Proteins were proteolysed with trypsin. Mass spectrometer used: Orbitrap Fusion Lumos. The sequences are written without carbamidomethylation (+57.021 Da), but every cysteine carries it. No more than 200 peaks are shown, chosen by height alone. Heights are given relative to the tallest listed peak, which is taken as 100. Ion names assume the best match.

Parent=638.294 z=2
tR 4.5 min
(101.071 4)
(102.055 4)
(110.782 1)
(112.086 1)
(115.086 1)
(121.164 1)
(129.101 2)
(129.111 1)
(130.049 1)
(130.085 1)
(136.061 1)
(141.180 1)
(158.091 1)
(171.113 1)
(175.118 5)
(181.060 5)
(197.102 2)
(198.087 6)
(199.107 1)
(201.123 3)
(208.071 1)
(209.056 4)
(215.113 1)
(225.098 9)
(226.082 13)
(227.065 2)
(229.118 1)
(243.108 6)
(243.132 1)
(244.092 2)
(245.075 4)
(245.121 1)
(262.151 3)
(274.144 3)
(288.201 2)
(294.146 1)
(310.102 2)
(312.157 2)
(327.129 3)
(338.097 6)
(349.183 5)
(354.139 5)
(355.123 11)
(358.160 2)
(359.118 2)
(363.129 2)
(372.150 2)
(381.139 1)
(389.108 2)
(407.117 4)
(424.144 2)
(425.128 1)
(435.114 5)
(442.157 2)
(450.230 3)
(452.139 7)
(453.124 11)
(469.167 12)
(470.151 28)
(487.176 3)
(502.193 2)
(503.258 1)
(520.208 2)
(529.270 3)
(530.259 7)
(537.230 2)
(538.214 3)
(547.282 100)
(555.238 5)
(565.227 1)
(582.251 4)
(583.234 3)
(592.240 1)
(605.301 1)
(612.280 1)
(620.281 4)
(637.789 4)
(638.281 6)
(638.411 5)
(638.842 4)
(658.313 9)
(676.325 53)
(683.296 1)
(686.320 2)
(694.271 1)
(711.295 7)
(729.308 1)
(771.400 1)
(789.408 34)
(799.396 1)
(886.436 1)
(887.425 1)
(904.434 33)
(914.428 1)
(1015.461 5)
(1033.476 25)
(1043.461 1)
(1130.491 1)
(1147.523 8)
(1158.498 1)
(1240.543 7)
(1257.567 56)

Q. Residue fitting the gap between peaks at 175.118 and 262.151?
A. The distance between the peaks is 87.033, which fits the residue mass of serine (S), 87.032.

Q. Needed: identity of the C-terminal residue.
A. R, that is, arginine.

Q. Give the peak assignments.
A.
ion	m/z
y5	547.282
y6	676.325
y7	789.408
y8	904.434
b4-NH3	470.151
y9	1033.476
b2-NH3	226.082
b4-H2O	469.167
b3-NH3	355.123
y6-H2O	658.313
b2-H2O	225.098
y10	1147.523
b6-H2O	711.295
y5-NH3	530.259
b2	243.108
y9-H2O	1015.461
b3-H2O	354.139
y3	349.183
y1	175.118
int(ED)	245.075
Imm-E	102.055
a1	101.071
b5-H2O	582.251
int(DI-CO)	201.123
y5-H2O	529.270
b5-NH3	583.234
y4	450.230
y2	262.151
y5²⁺	274.144
b4	487.176
b3	372.150
int(NE)	244.092
int(NED)	359.118
int(ED-H2O)	227.065
int(EDI)	358.160
y10-NH3	1130.491
y1-NH3	158.091
int(IE)	243.132
int(DI)	229.118
a2	215.113
y7-H2O	771.400
b6	729.308
int(PT)	199.107
y2-NH3	245.121
int(PT-CO)	171.113
Imm-R-NH3	112.086

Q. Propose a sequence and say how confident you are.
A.
#1 QNEDIEPTSSR: firm

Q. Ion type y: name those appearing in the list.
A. y1, y2, y3, y4, y5, y6, y7, y8, y9 and y10.

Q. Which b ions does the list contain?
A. b2, b3, b4 and b6.

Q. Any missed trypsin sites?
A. Missed sites: 0.